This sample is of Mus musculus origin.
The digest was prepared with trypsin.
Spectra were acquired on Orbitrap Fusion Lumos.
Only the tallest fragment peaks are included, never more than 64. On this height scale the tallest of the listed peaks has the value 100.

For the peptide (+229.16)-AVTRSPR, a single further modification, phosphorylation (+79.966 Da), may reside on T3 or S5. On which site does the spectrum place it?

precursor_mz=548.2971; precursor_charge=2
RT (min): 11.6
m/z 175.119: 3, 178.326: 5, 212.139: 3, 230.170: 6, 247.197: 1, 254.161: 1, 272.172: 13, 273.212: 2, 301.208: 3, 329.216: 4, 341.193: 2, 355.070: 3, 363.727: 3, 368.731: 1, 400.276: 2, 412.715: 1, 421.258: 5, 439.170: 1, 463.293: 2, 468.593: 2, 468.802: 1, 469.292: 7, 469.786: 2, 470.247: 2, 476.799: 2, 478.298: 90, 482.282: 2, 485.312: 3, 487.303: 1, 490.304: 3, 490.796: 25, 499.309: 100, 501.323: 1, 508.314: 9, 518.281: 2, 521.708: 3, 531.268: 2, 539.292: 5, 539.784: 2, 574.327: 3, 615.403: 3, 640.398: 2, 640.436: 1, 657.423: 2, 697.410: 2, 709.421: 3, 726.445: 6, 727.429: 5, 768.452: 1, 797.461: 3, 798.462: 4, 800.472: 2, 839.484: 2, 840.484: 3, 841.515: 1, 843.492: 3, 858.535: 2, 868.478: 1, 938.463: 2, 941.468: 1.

It sits on S5: (+229.16)-AVTRS(+79.97)PR. On the basis of b4++ at 329.216, b3 at 501.323 and b4 at 657.423, the site that fits is S5, not T3.

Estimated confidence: firm
Fragment annotation: [(499.309, "parent-H3PO4++"), (272.172, "y2"), (726.445, "b5-H3PO4"), (230.170, "tag ion"), (539.292, "parent-H2O++"), (329.216, "b4++"), (363.727, "b5-H3PO4++"), (301.208, "b1"), (175.119, "y1"), (539.784, "parent-NH3++"), (273.212, "a1"), (657.423, "b4"), (400.276, "b2"), (640.398, "b4-NH3"), (697.410, "y6-H3PO4"), (341.193, "y3-H3PO4"), (501.323, "b3"), (439.170, "y3"), (254.161, "y2-H2O"), (412.715, "b5++")]